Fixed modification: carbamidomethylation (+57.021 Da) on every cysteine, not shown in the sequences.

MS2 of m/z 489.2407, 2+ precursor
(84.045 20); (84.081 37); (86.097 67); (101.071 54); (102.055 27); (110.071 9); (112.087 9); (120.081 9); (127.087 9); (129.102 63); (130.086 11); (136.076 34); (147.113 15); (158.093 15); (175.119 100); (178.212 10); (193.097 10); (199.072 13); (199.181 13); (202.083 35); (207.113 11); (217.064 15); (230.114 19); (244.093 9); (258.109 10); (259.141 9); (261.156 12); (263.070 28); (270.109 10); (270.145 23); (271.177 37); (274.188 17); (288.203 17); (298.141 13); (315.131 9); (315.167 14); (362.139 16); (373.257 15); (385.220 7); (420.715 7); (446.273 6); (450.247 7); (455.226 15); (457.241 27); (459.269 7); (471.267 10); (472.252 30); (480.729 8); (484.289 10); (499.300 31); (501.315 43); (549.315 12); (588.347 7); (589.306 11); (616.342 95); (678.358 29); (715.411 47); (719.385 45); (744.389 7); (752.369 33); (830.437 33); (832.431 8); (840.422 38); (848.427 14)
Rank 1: M[Oxidation]DVDQVVR (99%)
Molecular formula: C39H68N12O15S
Monoisotopic mass: 976.4648 Da
Precursor mass error: +2.1 ppm
Share of listed intensity explained: 39%
Bonds covered: 7 of 7
Peak annotations: 84.05 (imm(Q-NH3)); 101.07 (imm(Q)); 112.09 (imm(R-NH3)); 158.09 (y1-NH3); 175.12 (y1); 199.07 (b2-CH4SO); 263.07 (b2); 274.19 (y2); 298.14 (b3-CH4SO); 362.14 (b3); 373.26 (y3); 457.24 (precursor-CH4SO++); 480.73 (precursor-NH3++); 484.29 (y4-NH3); 501.32 (y4); 616.34 (y5); 715.41 (y6); 830.44 (y7)

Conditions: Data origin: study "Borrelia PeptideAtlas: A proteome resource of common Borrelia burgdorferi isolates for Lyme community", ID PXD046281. Taxon: Borreliella burgdorferi. The sample: run type: fraction series; strain: B31-5A4; extract: total proteome, high pH reversed-phase fractionation; fraction: fraction 8.